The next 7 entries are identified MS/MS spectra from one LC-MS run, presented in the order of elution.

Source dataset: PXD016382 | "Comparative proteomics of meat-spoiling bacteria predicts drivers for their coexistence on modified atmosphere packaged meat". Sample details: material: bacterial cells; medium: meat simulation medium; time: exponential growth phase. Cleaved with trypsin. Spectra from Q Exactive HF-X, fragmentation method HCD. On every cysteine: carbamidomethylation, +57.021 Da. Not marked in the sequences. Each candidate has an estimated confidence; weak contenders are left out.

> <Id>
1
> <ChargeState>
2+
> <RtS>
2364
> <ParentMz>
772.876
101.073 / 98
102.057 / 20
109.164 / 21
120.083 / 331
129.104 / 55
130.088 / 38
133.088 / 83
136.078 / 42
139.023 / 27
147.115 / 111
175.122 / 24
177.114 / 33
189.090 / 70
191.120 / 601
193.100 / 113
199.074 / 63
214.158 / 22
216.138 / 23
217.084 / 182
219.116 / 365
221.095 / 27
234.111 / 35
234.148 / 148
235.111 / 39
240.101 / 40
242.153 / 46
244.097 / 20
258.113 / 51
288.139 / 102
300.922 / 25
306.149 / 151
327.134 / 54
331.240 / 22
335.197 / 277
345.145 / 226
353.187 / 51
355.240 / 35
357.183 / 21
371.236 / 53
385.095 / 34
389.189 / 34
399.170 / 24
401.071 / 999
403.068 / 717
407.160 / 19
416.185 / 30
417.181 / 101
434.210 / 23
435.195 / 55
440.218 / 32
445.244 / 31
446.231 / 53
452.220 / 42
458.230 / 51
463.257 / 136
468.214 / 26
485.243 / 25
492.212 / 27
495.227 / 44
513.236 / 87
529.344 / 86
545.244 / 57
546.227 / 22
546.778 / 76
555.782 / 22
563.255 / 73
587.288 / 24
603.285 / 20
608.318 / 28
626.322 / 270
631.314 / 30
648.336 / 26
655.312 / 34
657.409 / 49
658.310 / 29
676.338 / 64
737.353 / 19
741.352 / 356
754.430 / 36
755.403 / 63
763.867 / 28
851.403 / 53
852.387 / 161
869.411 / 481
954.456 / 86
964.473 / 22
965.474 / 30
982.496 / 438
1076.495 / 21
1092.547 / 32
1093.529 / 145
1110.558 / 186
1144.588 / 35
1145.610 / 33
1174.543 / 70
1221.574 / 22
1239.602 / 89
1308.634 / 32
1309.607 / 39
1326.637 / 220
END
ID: AFSEQLQDYQTSK
How sure: secure, 99%
Modifications: none
Peak assignments: 191.120 is a(2) | 869.411 is y(7) | 982.496 is y(8) | 219.116 is b(2) | 741.352 is y(6) | 120.083 is Imm-F | 335.197 is y(3) | 626.322 is y(5) | 345.145 is internal SEQ | 1326.637 is y(11) | 1110.558 is y(9) | 217.084 is internal SE | 852.387 is y(7)-NH3 | 306.149 is b(3) | 234.148 is y(2) | 1093.529 is y(9)-NH3 | 463.257 is y(4) | 147.115 is y(1) | 288.139 is b(3)-H2O | 417.181 is b(4)-H2O | 101.073 is Imm-Q | 1239.602 is y(10) | 546.778 is y(9)-H2O 2+ | 563.255 is b(5) | 189.090 is internal TS | 676.338 is b(6) | 199.074 is internal SE-H2O | 545.244 is b(5)-H2O | 129.104 is y(1)-H2O | 435.195 is b(4) | 327.134 is internal SEQ-H2O | 446.231 is y(4)-NH3 | 851.403 is y(7)-H2O | 258.113 is internal EQ | 458.230 is internal SEQL | 242.153 is internal QL | 136.078 is Imm-Y | 240.101 is internal EQ-H2O | 235.111 is internal FS | 1309.607 is y(11)-NH3 | 130.088 is y(1)-NH3 | 655.312 is y(11)-NH3 2+ | 1308.634 is y(11)-H2O | 1092.547 is y(9)-H2O | 445.244 is y(4)-H2O | 965.474 is y(8)-NH3 | 763.867 is prec-H2O 2+ | 608.318 is y(5)-H2O | 492.212 is internal FSEQ | 485.243 is internal QLQD | 216.138 is y(2)-H2O | 546.227 is b(5)-NH3 | 555.782 is y(9) 2+ | 214.158 is internal QL-CO | 357.183 is internal LQD | 244.097 is internal QD | 102.057 is Imm-E | 407.160 is internal QDY | 737.353 is y(12) 2+

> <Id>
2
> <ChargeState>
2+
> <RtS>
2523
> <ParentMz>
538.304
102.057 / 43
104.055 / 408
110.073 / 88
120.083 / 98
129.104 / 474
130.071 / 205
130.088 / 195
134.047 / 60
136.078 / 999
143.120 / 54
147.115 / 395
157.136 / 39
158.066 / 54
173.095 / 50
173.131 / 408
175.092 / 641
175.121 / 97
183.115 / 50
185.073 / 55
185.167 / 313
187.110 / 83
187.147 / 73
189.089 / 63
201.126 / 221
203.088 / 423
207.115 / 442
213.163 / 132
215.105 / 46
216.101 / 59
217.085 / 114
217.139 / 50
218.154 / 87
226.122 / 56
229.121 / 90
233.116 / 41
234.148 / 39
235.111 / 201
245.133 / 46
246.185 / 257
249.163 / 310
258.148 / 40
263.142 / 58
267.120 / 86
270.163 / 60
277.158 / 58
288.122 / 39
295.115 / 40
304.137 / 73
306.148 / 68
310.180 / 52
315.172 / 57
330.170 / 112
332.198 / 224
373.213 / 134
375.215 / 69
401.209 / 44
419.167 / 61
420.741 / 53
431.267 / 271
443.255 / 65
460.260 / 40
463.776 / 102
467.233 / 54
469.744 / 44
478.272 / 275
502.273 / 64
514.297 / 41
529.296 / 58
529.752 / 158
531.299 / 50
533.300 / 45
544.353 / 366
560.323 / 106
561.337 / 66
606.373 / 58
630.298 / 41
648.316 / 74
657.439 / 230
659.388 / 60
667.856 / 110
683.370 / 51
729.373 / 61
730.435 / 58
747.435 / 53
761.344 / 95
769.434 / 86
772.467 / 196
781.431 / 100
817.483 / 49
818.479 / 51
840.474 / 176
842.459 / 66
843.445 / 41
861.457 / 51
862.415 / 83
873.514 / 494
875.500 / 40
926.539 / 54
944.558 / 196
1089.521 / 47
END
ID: MATDIIVNAK
How sure: secure, 99%
Modifications: none
Peak assignments: 175.092 is a(2) | 873.514 is y(8) | 129.104 is y(1)-H2O | 203.088 is b(2) | 104.055 is Imm-M | 147.115 is y(1) | 544.353 is y(5) | 431.267 is y(4) | 657.439 is y(6) | 332.198 is y(3) | 201.126 is y(2)-NH3 | 772.467 is y(7) | 944.558 is y(9) | 130.088 is y(1)-NH3 | 330.170 is internal TDI | 463.776 is y(9)-H2O 2+ | 218.154 is y(2) | 304.137 is b(3) | 443.255 is internal TDII | 419.167 is b(4) | 529.296 is prec-H2O 2+ | 315.172 is y(3)-NH3 | 926.539 is y(9)-H2O | 401.209 is internal ATDI | 288.122 is internal ATD

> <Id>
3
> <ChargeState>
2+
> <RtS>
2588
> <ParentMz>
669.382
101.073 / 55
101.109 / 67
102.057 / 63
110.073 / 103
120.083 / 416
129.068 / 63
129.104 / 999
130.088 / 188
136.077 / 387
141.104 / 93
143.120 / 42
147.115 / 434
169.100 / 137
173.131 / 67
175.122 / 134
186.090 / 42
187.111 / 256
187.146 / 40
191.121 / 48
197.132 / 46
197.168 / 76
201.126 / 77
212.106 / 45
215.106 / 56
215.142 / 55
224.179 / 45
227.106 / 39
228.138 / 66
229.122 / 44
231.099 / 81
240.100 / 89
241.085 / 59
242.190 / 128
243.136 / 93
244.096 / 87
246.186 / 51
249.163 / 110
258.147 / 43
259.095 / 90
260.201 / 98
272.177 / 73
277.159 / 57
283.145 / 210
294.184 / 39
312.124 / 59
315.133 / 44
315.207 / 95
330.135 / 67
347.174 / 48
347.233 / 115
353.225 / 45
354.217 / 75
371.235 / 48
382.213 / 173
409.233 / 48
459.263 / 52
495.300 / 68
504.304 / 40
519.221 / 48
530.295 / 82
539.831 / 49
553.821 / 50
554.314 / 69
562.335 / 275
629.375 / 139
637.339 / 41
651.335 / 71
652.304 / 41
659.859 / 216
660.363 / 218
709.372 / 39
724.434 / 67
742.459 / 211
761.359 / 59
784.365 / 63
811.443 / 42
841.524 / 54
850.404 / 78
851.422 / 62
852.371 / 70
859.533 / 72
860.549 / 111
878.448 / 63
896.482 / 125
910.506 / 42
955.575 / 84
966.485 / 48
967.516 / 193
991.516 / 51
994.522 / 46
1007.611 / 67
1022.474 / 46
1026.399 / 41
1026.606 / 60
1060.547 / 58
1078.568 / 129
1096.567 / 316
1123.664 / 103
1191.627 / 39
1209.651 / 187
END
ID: DVPANVIVAGSPAK
How sure: secure, 99%
Modifications: none
Peak assignments: 129.104 is y(1)-H2O | 147.115 is y(1) | 562.335 is y(12) 2+ | 187.111 is a(2) | 742.459 is y(8) | 283.145 is internal PAN | 130.088 is y(1)-NH3 | 382.213 is internal VPAN | 629.375 is y(7) | 1123.664 is y(12) | 315.207 is y(3) | 955.575 is y(10) | 530.295 is y(6) | 201.126 is y(2)-NH3 | 495.300 is internal PANVI | 724.434 is y(8)-H2O | 101.109 is Imm-K | 228.138 is internal VAG | 1026.606 is y(11) | 215.106 is b(2) | 841.524 is y(9) | 459.263 is y(5) | 553.821 is y(12)-NH3 2+

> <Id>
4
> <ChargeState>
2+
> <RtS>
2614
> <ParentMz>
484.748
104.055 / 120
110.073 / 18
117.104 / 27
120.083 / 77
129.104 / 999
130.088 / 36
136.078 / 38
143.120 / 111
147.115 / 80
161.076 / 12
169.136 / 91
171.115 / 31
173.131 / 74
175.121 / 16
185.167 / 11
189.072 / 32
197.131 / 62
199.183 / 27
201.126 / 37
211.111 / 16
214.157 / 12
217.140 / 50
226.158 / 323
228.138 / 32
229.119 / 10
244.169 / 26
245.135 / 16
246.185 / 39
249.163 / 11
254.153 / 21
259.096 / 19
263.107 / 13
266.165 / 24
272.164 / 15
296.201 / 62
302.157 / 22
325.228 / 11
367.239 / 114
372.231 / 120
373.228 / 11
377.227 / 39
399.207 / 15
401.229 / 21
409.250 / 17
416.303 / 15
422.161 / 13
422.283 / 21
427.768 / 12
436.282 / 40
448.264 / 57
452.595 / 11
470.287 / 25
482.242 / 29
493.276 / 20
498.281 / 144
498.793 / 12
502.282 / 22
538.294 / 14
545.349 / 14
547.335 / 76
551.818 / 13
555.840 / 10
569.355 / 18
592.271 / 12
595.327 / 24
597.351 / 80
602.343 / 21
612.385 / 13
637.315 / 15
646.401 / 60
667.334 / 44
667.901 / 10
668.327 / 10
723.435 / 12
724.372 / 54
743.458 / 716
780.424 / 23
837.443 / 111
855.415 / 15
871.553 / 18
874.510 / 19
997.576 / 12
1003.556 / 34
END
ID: MGIEEYVK
How sure: probable, 90%
Modifications: none
Peak assignments: 129.104 is y(1)-H2O | 104.055 is Imm-M | 837.443 is y(7) | 147.115 is y(1) | 667.334 is y(5) | 246.185 is y(2) | 136.078 is Imm-Y | 130.088 is y(1)-NH3 | 189.072 is b(2) | 780.424 is y(6) | 302.157 is b(3) | 409.250 is y(3) | 538.294 is y(4) | 161.076 is a(2)
Further peaks fit a co-eluting peptide: LMEIGSYR, charge 2, m/z 484.75; its peaks: 175.121 is y(1) | 245.135 is b(2) | 482.242 is y(4) | 595.327 is y(5) | 724.372 is y(6) | 855.415 is y(7)

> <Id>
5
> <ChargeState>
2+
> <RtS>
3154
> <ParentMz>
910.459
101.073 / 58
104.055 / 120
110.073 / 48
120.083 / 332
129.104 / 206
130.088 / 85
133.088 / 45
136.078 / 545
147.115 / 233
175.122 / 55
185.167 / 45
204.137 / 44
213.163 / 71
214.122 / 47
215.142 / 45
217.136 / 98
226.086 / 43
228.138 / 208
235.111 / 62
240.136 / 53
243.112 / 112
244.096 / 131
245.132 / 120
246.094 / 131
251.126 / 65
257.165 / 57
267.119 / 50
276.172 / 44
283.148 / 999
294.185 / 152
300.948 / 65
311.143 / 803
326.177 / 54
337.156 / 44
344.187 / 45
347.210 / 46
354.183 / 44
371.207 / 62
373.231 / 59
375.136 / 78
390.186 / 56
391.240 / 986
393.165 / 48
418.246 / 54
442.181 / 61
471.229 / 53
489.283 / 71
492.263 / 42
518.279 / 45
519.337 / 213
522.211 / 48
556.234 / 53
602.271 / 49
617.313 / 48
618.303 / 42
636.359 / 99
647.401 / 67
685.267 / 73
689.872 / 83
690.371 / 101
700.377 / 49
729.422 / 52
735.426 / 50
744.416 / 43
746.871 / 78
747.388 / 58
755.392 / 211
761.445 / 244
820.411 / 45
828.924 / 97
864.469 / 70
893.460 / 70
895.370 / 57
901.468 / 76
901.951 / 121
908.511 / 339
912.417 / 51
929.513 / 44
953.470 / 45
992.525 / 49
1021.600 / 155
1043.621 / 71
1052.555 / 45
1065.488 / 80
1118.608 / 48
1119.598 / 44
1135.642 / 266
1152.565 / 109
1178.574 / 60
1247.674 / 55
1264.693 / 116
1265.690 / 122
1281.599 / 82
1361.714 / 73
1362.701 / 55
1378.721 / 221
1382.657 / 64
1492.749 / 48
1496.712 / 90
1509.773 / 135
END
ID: YFMNENLFNQKPFK
How sure: secure, 99%
Modifications: none
Peak assignments: 283.148 is a(2) | 391.240 is y(3) | 311.143 is b(2) | 136.078 is Imm-Y | 908.511 is y(7) | 120.083 is Imm-F | 1135.642 is y(9) | 761.445 is y(6) | 147.115 is y(1) | 1378.721 is y(11) | 519.337 is y(4) | 755.392 is y(12) 2+ | 228.138 is internal NL | 129.104 is y(1)-H2O | 1021.600 is y(8) | 294.185 is y(2) | 1509.773 is y(12) | 244.096 is internal NE | 246.094 is internal MN | 1265.690 is y(10) isotope | 901.951 is prec-NH3 2+ | 104.055 is Imm-M | 245.132 is internal PF | 1264.693 is y(10) | 243.112 is internal NQ | 690.371 is y(11) 2+ isotope | 217.136 is internal PF-CO | 828.924 is y(13) 2+ | 130.088 is y(1)-NH3 | 689.872 is y(11) 2+ | 375.136 is internal MNE | 746.871 is y(12)-NH3 2+ | 685.267 is b(5) | 1361.714 is y(11)-NH3 | 647.401 is y(5) | 371.207 is internal NQK | 442.181 is b(3) | 373.231 is y(3)-H2O | 101.073 is Imm-Q | 257.165 is internal QK | 895.370 is b(7)-NH3 | 390.186 is internal FNQ | 1247.674 is y(10)-NH3 | 556.234 is b(4) | 471.229 is internal NENL | 1492.749 is y(12)-NH3 | 393.165 is internal FMN | 522.211 is internal FMNE | 1118.608 is y(9)-NH3 | 820.411 is y(13)-NH3 2+ | 518.279 is internal FNQK | 276.172 is y(2)-H2O | 226.086 is internal NE-H2O | 744.416 is y(6)-NH3

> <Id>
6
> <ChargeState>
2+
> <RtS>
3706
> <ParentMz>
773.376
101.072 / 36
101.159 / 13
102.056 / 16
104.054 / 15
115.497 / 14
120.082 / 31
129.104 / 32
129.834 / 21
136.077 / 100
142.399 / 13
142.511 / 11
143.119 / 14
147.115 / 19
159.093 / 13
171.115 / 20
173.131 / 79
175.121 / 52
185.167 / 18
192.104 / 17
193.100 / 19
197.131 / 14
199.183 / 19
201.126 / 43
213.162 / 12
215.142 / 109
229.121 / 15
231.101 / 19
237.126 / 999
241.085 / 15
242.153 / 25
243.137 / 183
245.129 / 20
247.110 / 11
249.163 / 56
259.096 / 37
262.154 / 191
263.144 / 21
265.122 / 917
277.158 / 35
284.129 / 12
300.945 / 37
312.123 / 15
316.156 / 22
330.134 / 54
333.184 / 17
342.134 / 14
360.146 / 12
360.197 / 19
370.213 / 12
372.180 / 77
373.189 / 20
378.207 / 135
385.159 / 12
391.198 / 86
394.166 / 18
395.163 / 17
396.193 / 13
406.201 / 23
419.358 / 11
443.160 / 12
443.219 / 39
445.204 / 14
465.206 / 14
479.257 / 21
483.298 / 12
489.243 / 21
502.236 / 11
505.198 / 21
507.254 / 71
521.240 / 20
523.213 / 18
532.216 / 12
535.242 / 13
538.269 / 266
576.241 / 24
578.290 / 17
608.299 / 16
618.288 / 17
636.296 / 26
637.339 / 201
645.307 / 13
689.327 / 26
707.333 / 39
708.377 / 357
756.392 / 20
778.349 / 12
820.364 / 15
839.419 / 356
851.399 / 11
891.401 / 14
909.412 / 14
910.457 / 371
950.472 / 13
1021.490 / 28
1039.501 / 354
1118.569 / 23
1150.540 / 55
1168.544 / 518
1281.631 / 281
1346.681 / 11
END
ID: TYIEEAMAVFESR
How sure: secure, 99%
Modifications: none
Peak assignments: 237.126 is a(2) | 265.122 is b(2) | 1168.544 is y(10) | 910.457 is y(8) | 708.377 is y(6) | 839.419 is y(7) | 1039.501 is y(9) | 1281.631 is y(11) | 538.269 is y(4) | 637.339 is y(5) | 262.154 is y(2) | 243.137 is internal IE | 378.207 is b(3) | 215.142 is internal IE-CO | 136.077 is Imm-Y | 391.198 is y(3) | 372.180 is internal IEE | 507.254 is b(4) | 249.163 is internal YI-CO | 1150.540 is y(10)-H2O | 330.134 is internal EEA | 175.121 is y(1) | 443.219 is internal IEEA | 707.333 is b(6) | 259.096 is internal EE | 277.158 is internal YI | 120.082 is Imm-F | 1021.490 is y(9)-H2O | 689.327 is b(6)-H2O | 636.296 is b(5) | 406.201 is internal YIE | 479.257 is a(4) | 489.243 is b(4)-H2O | 521.240 is y(4)-NH3 | 373.189 is y(3)-H2O | 245.129 is y(2)-NH3 | 171.115 is internal AV | 360.197 is b(3)-H2O | 231.101 is internal EE-CO | 618.288 is b(5)-H2O | 608.299 is a(5) | 102.056 is Imm-E | 312.123 is internal EEA-H2O | 241.085 is internal EE-H2O | 104.054 is Imm-M | 820.364 is b(7)-H2O | 143.119 is internal AV-CO | 909.412 is b(8) | 891.401 is b(8)-H2O | 247.110 is b(2)-H2O

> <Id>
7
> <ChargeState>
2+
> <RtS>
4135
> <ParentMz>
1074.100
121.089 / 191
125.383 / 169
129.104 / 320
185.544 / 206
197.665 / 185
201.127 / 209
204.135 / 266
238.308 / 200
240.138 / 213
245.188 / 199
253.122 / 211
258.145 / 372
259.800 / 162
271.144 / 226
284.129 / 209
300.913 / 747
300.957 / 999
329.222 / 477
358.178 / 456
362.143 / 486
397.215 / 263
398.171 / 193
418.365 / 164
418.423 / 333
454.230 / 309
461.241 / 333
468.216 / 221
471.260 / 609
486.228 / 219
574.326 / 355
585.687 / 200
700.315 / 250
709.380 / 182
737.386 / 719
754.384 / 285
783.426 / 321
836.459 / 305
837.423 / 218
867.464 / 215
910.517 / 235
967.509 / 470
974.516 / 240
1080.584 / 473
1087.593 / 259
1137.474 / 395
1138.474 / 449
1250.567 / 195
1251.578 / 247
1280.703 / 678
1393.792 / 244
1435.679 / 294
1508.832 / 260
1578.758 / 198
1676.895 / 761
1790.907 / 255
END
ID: ISGVNPADISILMVYIEQGK
How sure: probable, 90%
Modifications: none
Peak assignments: 1676.895 is y(15) | 737.386 is y(6) | 1280.703 is y(11) | 471.260 is b(5) | 1080.584 is y(9) | 967.509 is y(8) | 358.178 is internal SGVN | 258.145 is b(3) | 574.326 is y(5) | 461.241 is y(4) | 129.104 is y(1)-H2O | 454.230 is b(5)-NH3 | 836.459 is y(7) | 754.384 is b(8) | 204.135 is y(2) | 397.215 is internal PADI | 1508.832 is y(13) | 1393.792 is y(12) | 271.144 is internal GVN | 867.464 is b(9) | 240.138 is b(3)-H2O | 284.129 is internal PAD | 201.127 is b(2) | 398.171 is internal NPAD